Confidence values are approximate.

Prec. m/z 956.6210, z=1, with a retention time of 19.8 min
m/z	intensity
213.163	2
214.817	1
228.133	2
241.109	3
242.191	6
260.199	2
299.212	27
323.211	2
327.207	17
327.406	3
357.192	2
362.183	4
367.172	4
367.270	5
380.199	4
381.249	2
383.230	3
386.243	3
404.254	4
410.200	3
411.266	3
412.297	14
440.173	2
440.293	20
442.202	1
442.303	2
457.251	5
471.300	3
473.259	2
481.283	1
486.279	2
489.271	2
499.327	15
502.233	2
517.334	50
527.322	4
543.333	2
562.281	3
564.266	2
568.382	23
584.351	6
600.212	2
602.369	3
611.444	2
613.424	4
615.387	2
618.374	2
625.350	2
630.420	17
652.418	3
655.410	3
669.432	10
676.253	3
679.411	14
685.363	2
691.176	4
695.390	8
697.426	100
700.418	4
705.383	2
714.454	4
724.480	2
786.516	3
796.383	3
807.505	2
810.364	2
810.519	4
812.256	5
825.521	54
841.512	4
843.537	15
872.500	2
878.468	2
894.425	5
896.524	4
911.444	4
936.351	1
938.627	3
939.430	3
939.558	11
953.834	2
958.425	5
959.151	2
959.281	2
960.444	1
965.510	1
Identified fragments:
int(VI) 213.16
b3 228.13
y2-18 242.19
y2 260.20
a4 299.21
b4 327.21
int(KEK) 386.24
a5 412.30
b5 440.29
y4-18 499.33
y4 517.33
b6 568.38
y5 630.42
a7 669.43
b7-18 679.41
b7 697.43
y7 786.52
b8-18 807.51
b8 825.52
y8 843.54
precursor-18 938.63
precursor-17 939.56
ID: LGGVIKEKL
Estimated confidence: 0.98
Chemical formula: C44H81N11O12 | Calculated mass: 955.6066 Da | Precursor error: +7.4 ppm | Protein match: Nucleolar protein 58 (NOP58, Q9Y2X3) | Taxon: Homo sapiens | Precursor neutral mass: 955.614 Da | Order taken from the database: none

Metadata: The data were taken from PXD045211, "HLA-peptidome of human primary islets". The sample was sourced from Homo sapiens. Islets lysed by bead beating in IGEPAL buffer; HLA-I complexes immunoprecipitated with W6/32 beads, peptides acid-eluted, 5 kDa filtered, C18 cleaned; nanoElute Aurora C18 60 min gradient on timsTOF SCP, DDA-PASEF. Conditions of this sample: material: pancreatic islets; clinical group: non-diabetic donor; treatment: none (untreated); extract: HLA class I-bound peptides (W6/32 immunoprecipitation). The experiment did not involve protease digestion of the sample. Note that the instrument was timsTOF SCP.